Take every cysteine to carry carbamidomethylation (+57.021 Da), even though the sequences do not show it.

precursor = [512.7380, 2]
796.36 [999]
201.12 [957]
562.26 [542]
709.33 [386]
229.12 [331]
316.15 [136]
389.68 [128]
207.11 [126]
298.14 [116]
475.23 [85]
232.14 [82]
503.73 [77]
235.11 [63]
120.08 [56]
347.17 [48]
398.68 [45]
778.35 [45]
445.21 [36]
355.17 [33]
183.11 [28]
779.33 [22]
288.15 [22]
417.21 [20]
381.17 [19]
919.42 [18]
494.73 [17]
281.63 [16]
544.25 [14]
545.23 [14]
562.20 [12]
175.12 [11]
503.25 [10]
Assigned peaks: 175.12 y1 +R | 232.14 y2 +G | 347.17 y3 +D | 475.23 y4 +Q | 562.26 y5 +S | 281.63 y5^2 | 709.33 y6 +F | 355.17 y6^2 | 796.36 y7 +S | 398.68 y7^2 | 229.12 b2 +DL | 316.15 b3 +S | 544.25 y5-18 | 545.23 y5-17 | 778.35 y7-18 | 779.33 y7-17 | 389.68 y7-18^2 | 298.14 b3-18 | 445.21 b4-18 | 201.12 a2 | 288.15 a3 | 503.73 prec-18^2 | 207.11 internal-SF-28 | 235.11 internal-SF | 120.08 Imm-F
Top hit: DLSFSQDGR, 99%
Mods: none
Elemental formula: C42H65N13O17
Explained intensity: 97%
Bonds covered: 7 of 8
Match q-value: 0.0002
Observed mass: 1023.461 Da

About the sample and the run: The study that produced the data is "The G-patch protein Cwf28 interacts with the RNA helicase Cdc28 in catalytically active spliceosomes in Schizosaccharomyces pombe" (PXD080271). The specimen is from Schizosaccharomyces pombe. Recorded for this sample: strain: h- cwf28-TAP::KanMX4; genotype: Cwf28 C-terminally TAP-tagged; material: tandem affinity purification eluate from cells; treatment: bait: Cwf28-TAP; medium: YE + 5S, 32 °C; extract: tandem affinity purification, tryptic digest. Proteins were digested with trypsin. Acquisition: HCD on LTQ Orbitrap Elite.